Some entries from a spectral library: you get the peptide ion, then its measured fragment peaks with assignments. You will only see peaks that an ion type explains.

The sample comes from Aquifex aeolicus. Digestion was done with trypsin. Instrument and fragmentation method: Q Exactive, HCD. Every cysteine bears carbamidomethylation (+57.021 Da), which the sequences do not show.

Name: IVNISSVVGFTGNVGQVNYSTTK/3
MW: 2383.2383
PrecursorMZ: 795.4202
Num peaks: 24
185.165 28 a2
200.139 11 int(NI-CO)
213.160 19 b2
214.118 8 int(VN)
228.134 9 int(NI)
248.160 5 y2
273.120 7 int(TGN)
327.202 35 b3
349.208 7 y3
412.292 7 a4
436.240 15 y4
440.287 9 b4
596.340 16 b6-H2O
599.301 10 y5
695.415 10 b7-H2O
869.517 5 b9
940.473 10 y8
980.469 7 y9-NH3
997.494 100 y9
1210.607 7 y11
1267.630 14 y12
1368.678 9 y13
1555.749 5 y15-NH3
1572.769 7 y15
Chance of being right: 0.99

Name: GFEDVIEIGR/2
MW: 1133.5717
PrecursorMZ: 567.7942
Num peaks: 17
171.112 5 int(IG)
175.119 19 y1
177.102 100 a2
205.097 36 b2
215.139 12 int(IE-CO)
227.065 6 int(ED-H2O)
232.140 12 y2
243.134 8 int(IE)
245.076 8 int(ED)
334.140 9 b3
345.225 24 y3
449.169 9 b4
474.268 41 y4
587.351 75 y5
686.420 29 y6
801.450 51 y7
930.487 48 y8
Chance of being right: 0.99